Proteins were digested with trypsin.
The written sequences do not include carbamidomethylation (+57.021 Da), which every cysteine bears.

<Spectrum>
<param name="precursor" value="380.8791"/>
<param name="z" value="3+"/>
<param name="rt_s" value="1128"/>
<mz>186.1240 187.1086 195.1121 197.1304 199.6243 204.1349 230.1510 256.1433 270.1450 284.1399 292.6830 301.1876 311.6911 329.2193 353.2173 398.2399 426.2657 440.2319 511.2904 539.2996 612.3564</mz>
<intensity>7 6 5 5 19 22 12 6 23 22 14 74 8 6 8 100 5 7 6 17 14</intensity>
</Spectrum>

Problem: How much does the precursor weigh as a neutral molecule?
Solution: 1139.615 Da, obtained as 3 × (m/z − 1.00728).

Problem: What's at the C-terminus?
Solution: The residue is lysine (K).

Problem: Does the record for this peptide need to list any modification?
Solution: Negative.

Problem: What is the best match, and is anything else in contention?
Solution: TKVPWMPPGK (confidence 99%)

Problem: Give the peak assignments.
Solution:
y4 398.2399
y3 301.1876
int PW 284.1399
y2 204.1349
y4++ 199.6243
b5 612.3564
b2 230.1510
y2-H2O 186.1240
int PW-CO 256.1433
b3 329.2193
y2-NH3 187.1086
int VP 197.1304
int PP 195.1121

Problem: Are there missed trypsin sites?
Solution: 1 altogether: after K2.